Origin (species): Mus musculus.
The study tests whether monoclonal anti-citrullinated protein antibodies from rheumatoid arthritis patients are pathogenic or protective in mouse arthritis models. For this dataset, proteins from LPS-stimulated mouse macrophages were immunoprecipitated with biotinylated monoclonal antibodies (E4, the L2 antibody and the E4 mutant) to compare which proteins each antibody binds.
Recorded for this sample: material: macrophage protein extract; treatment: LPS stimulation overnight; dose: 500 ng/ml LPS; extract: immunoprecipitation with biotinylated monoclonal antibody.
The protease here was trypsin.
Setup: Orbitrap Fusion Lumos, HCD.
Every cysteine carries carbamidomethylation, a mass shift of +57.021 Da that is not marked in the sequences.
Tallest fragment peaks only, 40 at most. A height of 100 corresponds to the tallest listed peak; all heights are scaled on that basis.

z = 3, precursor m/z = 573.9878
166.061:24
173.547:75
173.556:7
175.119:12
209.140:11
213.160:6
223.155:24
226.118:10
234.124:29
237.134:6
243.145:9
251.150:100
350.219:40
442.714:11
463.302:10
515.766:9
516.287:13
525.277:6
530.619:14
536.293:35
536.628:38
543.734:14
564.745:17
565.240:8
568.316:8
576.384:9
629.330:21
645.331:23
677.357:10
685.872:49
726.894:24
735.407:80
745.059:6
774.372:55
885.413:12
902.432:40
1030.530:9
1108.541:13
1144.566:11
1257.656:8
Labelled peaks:
m/z 175.119: y1
m/z 209.140: internal-HV-28
m/z 213.160: internal-VL
m/z 223.155: a2
m/z 237.134: internal-HV
m/z 243.145: internal-NK
m/z 251.150: b2
m/z 350.219: b3
m/z 442.714: y7-18^2
m/z 463.302: b4
m/z 515.766: y8^2
m/z 516.287: y4
m/z 536.293: y13^3
m/z 536.628: y13^3 13C
m/z 568.316: precursor-17^3
m/z 576.384: b5
m/z 629.330: y10^2
m/z 645.331: y5
m/z 677.357: y11-17^2
m/z 685.872: y11^2
m/z 726.894: y12-17^2
m/z 735.407: y12^2
m/z 774.372: y6
m/z 885.413: y7-17
m/z 902.432: y7
m/z 1030.530: y8
m/z 1144.566: y9
m/z 1257.656: y10
What it could be:
1. LHVLLNKQEENQVR | 0.99
Mods: none; Elemental formula: C74H126N24O23; Error: -0.7 ppm; Explained intensity: 75%; Protein's organism: Mus musculus; Observed mass: 1718.942 Da; Order not shown by the fragments: N11-V13